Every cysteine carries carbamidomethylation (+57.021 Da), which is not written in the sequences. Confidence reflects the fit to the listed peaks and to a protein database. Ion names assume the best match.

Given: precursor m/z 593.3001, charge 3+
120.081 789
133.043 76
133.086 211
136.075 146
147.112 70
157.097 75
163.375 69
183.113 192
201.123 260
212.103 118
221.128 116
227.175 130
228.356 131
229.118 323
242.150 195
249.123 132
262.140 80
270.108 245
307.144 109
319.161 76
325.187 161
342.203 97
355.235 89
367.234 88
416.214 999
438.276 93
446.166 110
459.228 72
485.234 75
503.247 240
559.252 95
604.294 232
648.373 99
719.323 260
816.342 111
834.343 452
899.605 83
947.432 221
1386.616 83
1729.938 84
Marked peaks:
m/z 120.081: imm(F)
m/z 147.112: y1
m/z 201.123: a2
m/z 221.128: TF-CO internal
m/z 227.175: LL internal
m/z 229.118: b2
m/z 242.150: LQ internal
m/z 249.123: TF internal
m/z 262.140: y2
m/z 270.108: PGD internal
m/z 319.161: y3
m/z 342.203: b3
m/z 355.235: LLQ internal
m/z 416.214: y4
m/z 485.234: y5-H2O
m/z 503.247: y5
m/z 604.294: y6
m/z 719.323: y7
m/z 816.342: y8-H2O
m/z 834.343: y8
m/z 947.432: y9
Peptide matches:
  EVLLQTFLDDTSPGDK	99%
Mods: none
Molecular formula: C78H124N18O29
Calculated mass: 1776.8782 Da
Mass error: +0.2 ppm
Explained intensity: 71%
Bonds covered: 11 of 15

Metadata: Cleavage enzyme: trypsin. Spectra from Q Exactive.